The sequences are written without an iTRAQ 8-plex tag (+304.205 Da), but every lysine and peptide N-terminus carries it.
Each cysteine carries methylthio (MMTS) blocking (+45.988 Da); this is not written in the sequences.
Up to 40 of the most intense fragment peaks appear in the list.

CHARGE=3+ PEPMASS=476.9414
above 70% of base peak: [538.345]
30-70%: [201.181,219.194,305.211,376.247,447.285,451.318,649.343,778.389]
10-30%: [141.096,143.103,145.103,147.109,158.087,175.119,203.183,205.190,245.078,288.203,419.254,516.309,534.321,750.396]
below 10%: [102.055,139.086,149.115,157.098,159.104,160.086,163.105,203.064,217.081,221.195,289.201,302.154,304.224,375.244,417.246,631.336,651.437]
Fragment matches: y1 +K = 451.318; y2 +S = 538.345; y3 +L = 651.437; b1 +A = 376.247; b2 +A = 447.285; b3 +S = 534.321; b4 +D = 649.343; b5 +E = 778.389; b3-H2O = 516.309; b4-H2O = 631.336; a5 = 750.396; internal SD = 203.064; internal DE-CO = 217.081; internal DE = 245.078; E immonium = 102.055; cleaved tag = 305.211
Rank 1: AASDELSK, 99%
Molecular formula: C47[13C]14H105N15[15N]2O21
Calculated mass: 1427.8081 Da
Mass error: -4.0 ppm
Bonds covered: 7 of 7
From protein: Vinculin (VCL, P18206)
Location: 785-792
Species: Homo sapiens

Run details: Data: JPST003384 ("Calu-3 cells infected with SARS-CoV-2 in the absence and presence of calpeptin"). The biological material was derived from Homo sapiens. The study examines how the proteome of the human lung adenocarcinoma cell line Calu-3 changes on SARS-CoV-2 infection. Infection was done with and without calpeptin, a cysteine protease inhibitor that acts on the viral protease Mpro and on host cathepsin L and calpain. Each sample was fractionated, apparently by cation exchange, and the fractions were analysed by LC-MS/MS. Experimental condition: strain: Calu-3; material: cells. Enzymatic digestion was performed using trypsin. Note that the instrument was TripleTOF 5600.